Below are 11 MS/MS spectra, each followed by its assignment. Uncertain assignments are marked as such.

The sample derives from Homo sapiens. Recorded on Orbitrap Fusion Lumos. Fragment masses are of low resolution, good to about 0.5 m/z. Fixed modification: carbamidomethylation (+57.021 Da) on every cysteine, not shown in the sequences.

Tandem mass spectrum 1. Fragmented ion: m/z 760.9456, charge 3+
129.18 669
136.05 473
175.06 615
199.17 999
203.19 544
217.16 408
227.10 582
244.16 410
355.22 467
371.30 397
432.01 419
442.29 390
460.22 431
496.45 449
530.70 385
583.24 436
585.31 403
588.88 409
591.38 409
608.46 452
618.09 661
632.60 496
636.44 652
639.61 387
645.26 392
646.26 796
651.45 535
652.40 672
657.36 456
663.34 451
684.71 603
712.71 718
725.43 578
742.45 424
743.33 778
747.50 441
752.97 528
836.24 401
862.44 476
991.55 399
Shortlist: no confident match

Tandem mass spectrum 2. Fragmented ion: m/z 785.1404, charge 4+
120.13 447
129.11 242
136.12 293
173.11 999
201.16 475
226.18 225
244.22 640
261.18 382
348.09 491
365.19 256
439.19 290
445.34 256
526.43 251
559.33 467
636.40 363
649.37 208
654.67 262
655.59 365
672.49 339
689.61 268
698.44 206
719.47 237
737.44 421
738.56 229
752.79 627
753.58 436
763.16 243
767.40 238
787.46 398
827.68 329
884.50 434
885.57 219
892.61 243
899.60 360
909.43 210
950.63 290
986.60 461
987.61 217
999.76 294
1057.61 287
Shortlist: none found

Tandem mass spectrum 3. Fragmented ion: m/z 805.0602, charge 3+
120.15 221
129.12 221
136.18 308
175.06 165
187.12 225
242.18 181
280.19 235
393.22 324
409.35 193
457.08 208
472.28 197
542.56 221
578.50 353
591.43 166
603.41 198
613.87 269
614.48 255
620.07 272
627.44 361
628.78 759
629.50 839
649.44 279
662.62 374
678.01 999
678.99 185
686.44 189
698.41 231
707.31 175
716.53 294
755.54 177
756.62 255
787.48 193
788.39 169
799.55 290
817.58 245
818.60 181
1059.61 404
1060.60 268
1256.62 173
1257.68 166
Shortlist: no reliable match

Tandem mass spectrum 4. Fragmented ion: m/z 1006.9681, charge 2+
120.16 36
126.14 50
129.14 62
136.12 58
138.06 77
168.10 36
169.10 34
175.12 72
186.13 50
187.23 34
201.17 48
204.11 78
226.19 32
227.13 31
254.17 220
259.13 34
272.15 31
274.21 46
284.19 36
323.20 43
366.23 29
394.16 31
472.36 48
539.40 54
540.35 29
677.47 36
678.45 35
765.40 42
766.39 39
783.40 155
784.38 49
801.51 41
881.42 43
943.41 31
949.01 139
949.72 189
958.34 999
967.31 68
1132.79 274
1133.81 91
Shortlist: no reliable match

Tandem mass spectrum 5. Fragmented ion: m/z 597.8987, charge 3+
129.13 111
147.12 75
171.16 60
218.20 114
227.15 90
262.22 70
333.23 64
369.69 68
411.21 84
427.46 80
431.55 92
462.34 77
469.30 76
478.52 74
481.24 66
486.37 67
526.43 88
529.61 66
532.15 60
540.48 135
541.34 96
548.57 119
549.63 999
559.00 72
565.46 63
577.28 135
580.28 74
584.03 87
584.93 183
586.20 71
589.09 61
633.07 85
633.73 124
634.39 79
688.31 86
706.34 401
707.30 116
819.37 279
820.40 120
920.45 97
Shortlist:
#1 ES(ph)SDSANTTIEDEDAK (0.35)
#2 ESS(ph)DSANTTIEDEDAK (0.35)
#3 ESSDS(ph)ANTTIEDEDAK (0.20)
Organism: Homo sapiens
Peak identities, taking the likeliest candidate:
m/z 147.12: y1
m/z 218.20: y2
m/z 333.23: y3
m/z 462.34: y4
m/z 577.28: y5
m/z 706.34: y6
m/z 819.37: y7
m/z 920.45: y8
m/z 586.20: b5
m/z 129.13: y1-H2O
m/z 688.31: y6-H2O
m/z 707.30: y6 isotope
m/z 820.40: y7 isotope

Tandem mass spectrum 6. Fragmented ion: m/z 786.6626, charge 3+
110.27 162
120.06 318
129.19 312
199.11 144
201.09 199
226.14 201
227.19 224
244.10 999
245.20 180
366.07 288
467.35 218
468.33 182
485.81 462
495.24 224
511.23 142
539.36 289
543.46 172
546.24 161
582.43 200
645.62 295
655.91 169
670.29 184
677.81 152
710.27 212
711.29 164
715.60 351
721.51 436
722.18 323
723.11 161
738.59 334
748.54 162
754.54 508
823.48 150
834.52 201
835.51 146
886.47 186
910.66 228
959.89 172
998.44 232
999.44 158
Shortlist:
#1 DLHESSFSLS(ph)GS(ph)QIDDHVPK (0.25)
#2 DLHESSFS(ph)LSGS(ph)QIDDHVPK (0.20)
#3 DLHES(ph)SFSLSGS(ph)QIDDHVPK (0.15)
#4 DLHESS(ph)FSLSGS(ph)QIDDHVPK (0.15)
Peak identities, taking the likeliest candidate:
m/z 244.10: y2
m/z 710.27: y6
m/z 823.48: y7
m/z 485.81: y12+++
m/z 748.54: y19+++
m/z 366.07: b3
m/z 495.24: b4
m/z 129.19: y1-H2O
m/z 226.14: y2-H2O
m/z 539.36: y10-H3PO4++
m/z 998.44: b9-H2O
m/z 543.46: b10-H3PO4++
m/z 201.09: a2
m/z 120.06: imm(F)
m/z 999.44: b9-H2O isotope

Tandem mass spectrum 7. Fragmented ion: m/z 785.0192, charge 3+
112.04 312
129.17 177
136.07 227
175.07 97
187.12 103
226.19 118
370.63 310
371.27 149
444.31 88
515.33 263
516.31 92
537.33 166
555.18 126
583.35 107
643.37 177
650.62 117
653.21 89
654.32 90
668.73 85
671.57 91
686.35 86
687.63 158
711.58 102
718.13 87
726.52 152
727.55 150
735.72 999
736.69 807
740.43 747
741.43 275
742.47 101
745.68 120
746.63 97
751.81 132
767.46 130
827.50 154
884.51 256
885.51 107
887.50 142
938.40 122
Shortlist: not identified

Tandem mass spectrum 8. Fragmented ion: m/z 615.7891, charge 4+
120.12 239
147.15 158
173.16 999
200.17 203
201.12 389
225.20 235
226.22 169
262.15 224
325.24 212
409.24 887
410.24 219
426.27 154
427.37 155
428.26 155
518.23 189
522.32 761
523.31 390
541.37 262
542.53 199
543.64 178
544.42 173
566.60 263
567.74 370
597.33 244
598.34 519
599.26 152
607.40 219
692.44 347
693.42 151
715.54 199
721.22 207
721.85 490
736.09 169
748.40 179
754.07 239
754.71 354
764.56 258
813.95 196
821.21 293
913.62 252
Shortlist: unidentified

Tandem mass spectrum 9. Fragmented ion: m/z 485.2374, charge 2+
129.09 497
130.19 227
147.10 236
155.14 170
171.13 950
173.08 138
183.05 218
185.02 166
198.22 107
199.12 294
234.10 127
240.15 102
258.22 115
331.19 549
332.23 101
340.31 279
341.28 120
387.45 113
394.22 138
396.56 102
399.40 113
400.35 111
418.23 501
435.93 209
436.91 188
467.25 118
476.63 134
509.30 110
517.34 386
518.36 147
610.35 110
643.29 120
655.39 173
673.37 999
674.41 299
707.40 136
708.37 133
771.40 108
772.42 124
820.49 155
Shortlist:
#1 VVS(ph)SIEQK (0.70)
#2 VVSS(ph)IEQK (0.25)
Organism: Homo sapiens
Peak identities, taking the likeliest candidate:
m/z 147.10: y1
m/z 517.34: y4
m/z 771.40: y6
m/z 435.93: y7++
m/z 199.12: b2
m/z 129.09: y1-H2O
m/z 258.22: y2-NH3
m/z 673.37: y6-H3PO4
m/z 772.42: y7-H3PO4
m/z 171.13: a2
m/z 518.36: y4 isotope
m/z 674.41: y6-H3PO4 isotope

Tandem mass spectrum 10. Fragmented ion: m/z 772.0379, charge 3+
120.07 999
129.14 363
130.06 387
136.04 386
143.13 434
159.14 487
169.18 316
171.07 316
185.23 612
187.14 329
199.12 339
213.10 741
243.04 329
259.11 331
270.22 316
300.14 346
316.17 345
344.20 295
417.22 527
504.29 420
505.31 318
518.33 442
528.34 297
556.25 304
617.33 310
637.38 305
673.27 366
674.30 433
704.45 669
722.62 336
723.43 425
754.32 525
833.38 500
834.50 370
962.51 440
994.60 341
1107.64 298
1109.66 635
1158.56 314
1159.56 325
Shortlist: no reliable match

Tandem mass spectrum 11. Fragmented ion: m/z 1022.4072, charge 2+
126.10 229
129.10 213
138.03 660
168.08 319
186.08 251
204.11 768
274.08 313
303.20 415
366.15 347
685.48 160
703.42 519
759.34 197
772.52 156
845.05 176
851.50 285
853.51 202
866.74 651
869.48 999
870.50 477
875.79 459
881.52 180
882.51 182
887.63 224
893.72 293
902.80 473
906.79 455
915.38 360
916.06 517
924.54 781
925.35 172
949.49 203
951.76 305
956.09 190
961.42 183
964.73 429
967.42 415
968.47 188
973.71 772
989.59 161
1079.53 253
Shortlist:
#1 TSSKES(ph)S(ph)PIPS(ph)PTSDRK (0.15)
#2 T(ph)SS(ph)KESSPIPS(ph)PTSDRK (0.10)
#3 T(ph)S(ph)SKESSPIPS(ph)PTSDRK (0.10)
#4 TS(ph)S(ph)KESSPIPS(ph)PTSDRK (0.10)
Peak identities, taking the likeliest candidate:
m/z 303.20: y2
m/z 703.42: y6
m/z 967.42: y8
m/z 129.10: y1-H2O
m/z 685.48: y6-H2O
m/z 772.52: y7-H3PO4
m/z 869.48: y8-H3PO4
m/z 1079.53: y10-H3PO4
m/z 949.49: y8-H2O or b16++
m/z 973.71: precursor-H3PO4++
m/z 968.47: y8 isotope